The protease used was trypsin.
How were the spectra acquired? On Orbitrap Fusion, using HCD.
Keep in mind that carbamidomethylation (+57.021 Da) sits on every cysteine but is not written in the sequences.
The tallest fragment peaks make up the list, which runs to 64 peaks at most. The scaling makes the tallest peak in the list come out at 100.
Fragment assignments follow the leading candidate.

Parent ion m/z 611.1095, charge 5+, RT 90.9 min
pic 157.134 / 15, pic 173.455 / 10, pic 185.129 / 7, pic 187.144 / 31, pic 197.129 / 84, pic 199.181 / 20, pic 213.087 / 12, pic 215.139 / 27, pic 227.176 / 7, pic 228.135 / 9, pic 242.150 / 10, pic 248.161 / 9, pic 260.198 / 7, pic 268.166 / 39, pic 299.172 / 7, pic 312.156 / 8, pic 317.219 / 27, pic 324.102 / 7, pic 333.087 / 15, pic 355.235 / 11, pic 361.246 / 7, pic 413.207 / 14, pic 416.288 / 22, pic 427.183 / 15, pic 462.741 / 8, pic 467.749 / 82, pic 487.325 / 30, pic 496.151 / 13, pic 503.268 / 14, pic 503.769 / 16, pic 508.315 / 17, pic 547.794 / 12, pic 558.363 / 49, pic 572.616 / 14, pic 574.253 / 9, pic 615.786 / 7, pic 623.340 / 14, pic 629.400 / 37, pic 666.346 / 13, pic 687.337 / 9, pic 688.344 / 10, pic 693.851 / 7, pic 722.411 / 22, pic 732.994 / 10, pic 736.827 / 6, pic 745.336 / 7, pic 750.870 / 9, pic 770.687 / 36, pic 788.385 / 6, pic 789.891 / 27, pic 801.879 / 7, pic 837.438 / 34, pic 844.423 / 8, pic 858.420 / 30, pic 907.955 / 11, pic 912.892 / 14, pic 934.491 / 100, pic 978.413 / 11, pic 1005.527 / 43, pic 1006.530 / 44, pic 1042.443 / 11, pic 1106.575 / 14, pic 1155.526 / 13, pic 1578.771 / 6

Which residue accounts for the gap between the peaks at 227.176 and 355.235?
The gap comes to 128.059. The residue that fits is glutamine (Q), residue mass 128.059.

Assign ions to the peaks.
199.181 = a2; 227.176 = b2; 228.135 = AVG internal; 242.150 = AAV internal; 260.198 = y2; 299.172 = AAVG internal; 317.219 = y3; 333.087 = CGD internal; 355.235 = b3; 416.288 = y4; 487.325 = y5; 496.151 = YCGD internal; 558.363 = y6; 572.616 = b14+++; 623.340 = b5; 629.400 = y7; 770.687 = b19+++; 789.891 = b13++; 858.420 = b14++; 907.955 = b15++; 1155.526 = b19++; 1578.771 = b13

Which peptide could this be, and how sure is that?
ILQMHANNREEIEHVYCGDIAAAVGLK 0.99
Likely also present: LTAPDVDFLTK (2+), giving 215.139 = b2; 248.161 = y2; 361.246 = y3; 508.315 = y4; 722.411 = y6; 837.438 = y7; 934.491 = y8; 1005.527 = y9; 1106.575 = y10